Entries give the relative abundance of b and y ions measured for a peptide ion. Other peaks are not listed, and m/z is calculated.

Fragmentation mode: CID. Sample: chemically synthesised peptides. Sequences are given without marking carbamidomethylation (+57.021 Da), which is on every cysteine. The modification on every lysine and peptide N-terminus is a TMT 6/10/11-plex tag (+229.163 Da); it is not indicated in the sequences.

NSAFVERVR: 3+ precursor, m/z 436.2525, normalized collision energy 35
> 175.119 ... 470 (y1)
> 274.187 ... 140 (y2)
> 280.169 ... 40 (y4²⁺)
> 329.703 ... 120 (y5²⁺)
> 344.213 ... 130 (b1)
> 403.238 ... 390 (y6²⁺)
> 431.245 ... 210 (b2)
> 482.272 ... 150 (y8²⁺)
> 502.282 ... 699 (b3)
> 517.285 ... 999 (b7²⁺)
> 559.331 ... 200 (y4)
> 566.819 ... 619 (b8²⁺)
> 649.351 ... 529 (b4)
> 658.399 ... 100 (y5)
> 748.419 ... 90 (b5)
> 805.468 ... 20 (y6)
> 876.505 ... 10 (y7)
> 877.462 ... 140 (b6)

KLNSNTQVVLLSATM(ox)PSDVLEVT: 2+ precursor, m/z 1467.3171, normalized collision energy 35
> 587.428 ... 60 (b1)
> 700.512 ... 40 (b2)
> 814.555 ... 60 (b3)
> 835.024 ... 190 (b11²⁺)
> 859.441 ... 180 (y8)
> 878.540 ... 100 (b12²⁺)
> 901.587 ... 30 (b4)
> 914.059 ... 50 (b13²⁺)
> 964.583 ... 150 (b14²⁺)
> 1006.476 ... 40 (y9)
> 1015.630 ... 70 (b5)
> 1038.100 ... 100 (b15²⁺)
> 1107.524 ... 20 (y10)
> 1116.678 ... 90 (b6)
> 1130.143 ... 20 (b17²⁺)
> 1178.561 ... 40 (y11)
> 1187.656 ... 260 (b18²⁺)
> 1237.190 ... 260 (b19²⁺)
> 1244.736 ... 200 (b7)
> 1265.593 ... 70 (y12)
> 1293.733 ... 170 (b20²⁺)
> 1343.805 ... 420 (b8)
> 1358.254 ... 470 (b21²⁺)
> 1378.677 ... 40 (y13)
> 1407.788 ... 430 (b22²⁺)
> 1442.873 ... 500 (b9)
> 1555.957 ... 609 (b10)
> 1669.041 ... 999 (b11)
> 1756.073 ... 280 (b12)
> 1827.110 ... 160 (b13)
> 1928.158 ... 220 (b14)

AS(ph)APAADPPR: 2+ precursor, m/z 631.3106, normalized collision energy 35
> 272.172 ... 10 (y2)
> 301.207 ... 10 (b1)
> 369.224 ... 919 (y3)
> 468.206 ... 30 (b2)
> 539.243 ... 40 (b3)
> 723.378 ... 30 (y7)
> 778.370 ... 20 (b6)
> 794.416 ... 60 (y8)
> 893.397 ... 999 (b7)
> 1087.502 ... 20 (b9)

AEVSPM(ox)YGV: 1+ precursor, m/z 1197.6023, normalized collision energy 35
> 430.250 ... 260 (b2)
> 529.318 ... 390 (b3)
> 582.259 ... 140 (y5)
> 616.350 ... 999 (b4)
> 669.291 ... 60 (y6)
> 713.403 ... 20 (b5)
> 768.360 ... 40 (y7)
> 860.439 ... 140 (b6)
> 897.402 ... 30 (y8)
> 1023.502 ... 440 (b7)
> 1080.523 ... 250 (b8)